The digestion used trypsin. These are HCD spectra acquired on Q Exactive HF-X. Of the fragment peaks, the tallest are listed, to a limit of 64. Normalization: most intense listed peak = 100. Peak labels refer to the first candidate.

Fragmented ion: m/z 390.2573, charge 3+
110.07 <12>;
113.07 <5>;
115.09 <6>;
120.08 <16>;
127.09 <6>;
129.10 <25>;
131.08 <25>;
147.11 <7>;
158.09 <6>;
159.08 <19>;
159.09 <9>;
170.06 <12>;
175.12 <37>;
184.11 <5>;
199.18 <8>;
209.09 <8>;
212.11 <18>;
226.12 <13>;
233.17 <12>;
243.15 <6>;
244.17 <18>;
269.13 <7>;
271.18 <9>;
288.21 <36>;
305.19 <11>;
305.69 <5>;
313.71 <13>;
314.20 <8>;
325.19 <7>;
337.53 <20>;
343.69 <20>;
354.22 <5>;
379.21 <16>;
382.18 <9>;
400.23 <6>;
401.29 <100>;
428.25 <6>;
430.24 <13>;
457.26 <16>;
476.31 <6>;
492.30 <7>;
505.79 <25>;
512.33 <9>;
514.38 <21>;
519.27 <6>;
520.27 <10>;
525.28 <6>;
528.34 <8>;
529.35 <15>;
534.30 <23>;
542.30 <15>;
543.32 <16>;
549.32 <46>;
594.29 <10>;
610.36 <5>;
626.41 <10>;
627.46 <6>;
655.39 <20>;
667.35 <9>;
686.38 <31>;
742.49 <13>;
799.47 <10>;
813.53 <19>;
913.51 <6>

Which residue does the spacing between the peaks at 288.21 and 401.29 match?
The residue matching the gap of 113.08 is leucine or isoleucine (L/I), residue mass 113.08.

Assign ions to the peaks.
175.12 -> y_1 +R; 288.21 -> y_2 +L; 401.29 -> y_3 +I; 514.38 -> y_4 +I; 627.46 -> y_5 +L; 742.49 -> y_6 +D; 813.53 -> y_7 +A; 528.34 -> y_9^2+ +NK; 542.30 -> b_5; 655.39 -> b_6 +L; 158.09 -> y_1-17; 271.18 -> y_2-17; 428.25 -> KADL internal

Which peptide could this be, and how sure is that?
INKADLIILR
P(correct): 0.99
Looks chimeric with: TGPNLHGLFGR (3+), giving 159.08 -> b_2; 379.21 -> y_3; 492.30 -> y_4; 549.32 -> y_5; 686.38 -> y_6; 799.47 -> y_7; 913.51 -> y_8